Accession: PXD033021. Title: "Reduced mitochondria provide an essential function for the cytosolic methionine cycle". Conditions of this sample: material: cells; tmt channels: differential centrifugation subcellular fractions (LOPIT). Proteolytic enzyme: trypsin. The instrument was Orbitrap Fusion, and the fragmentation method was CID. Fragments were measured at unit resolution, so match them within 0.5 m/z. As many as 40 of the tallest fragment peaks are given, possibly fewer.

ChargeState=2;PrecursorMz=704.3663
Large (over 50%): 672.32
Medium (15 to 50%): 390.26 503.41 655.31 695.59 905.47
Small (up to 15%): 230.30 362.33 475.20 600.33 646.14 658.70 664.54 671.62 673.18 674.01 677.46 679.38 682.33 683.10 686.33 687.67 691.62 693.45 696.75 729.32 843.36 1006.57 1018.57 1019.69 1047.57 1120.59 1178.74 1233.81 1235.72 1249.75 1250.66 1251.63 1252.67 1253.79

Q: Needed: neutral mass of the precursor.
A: Neutral mass = 2 × (m/z − 1.00728) = 1406.718 Da.

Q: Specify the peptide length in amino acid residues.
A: Its length is 9 residues.

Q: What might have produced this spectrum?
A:
#1 (+229.16)-C(+57.02)LPENYNLR (99%)

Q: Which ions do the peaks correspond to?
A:
362.33 → a1
390.26 → b1
475.20 → a2
503.41 → b2
600.33 → b3
679.38 → y5
695.59 → precursor-H2O++
729.32 → b4
843.36 → b5
905.47 → y7
1006.57 → b6
1018.57 → y8
1019.69 → y8 M+1
1120.59 → b7
1233.81 → b8

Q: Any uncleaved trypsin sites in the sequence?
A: None were missed.

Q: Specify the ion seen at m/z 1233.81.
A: At m/z 1233.81: b8, corresponding to the first 8 residues (CLPENYNL), charge 1+.

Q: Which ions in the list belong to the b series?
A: b1, b2, b3, b4, b5, b6, b7 and b8.

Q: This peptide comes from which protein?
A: N-alpha-acetyltransferase 11 (PAPYR_2324, A0ABQ8US57), residues 22 to 30.